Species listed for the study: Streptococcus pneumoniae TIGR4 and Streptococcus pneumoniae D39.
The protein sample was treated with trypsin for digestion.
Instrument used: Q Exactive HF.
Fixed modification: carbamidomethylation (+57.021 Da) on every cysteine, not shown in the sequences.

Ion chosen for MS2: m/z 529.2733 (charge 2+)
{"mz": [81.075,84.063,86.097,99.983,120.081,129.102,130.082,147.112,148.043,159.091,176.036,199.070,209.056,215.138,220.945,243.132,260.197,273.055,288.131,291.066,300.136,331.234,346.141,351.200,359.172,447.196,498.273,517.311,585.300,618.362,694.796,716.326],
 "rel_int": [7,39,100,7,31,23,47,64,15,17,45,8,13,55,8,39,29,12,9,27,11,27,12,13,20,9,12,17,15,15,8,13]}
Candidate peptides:
  IEVMSFGFK [99%]
Mods: none
Calculated monoisotopic mass: 1056.5314 Da
Explained intensity: 46%
Bond coverage: 5 of 8
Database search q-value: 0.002
Protein: Nucleotide-binding protein SPD_1396 (SPD_1396, Q04JI2)
Residues: 170-178
Precursor neutral mass: 1056.532 Da
Residues the ladder does not order: I1-E2, V3-M4, G7-F8
Ion assignments: {"imm L/I": 86.097, "imm F": 120.081, "y1-H2O": 129.102, "y1": 147.112, "a2": 215.138, "b2": 243.132, "y3": 351.200, "y4": 498.273, "y5": 585.300}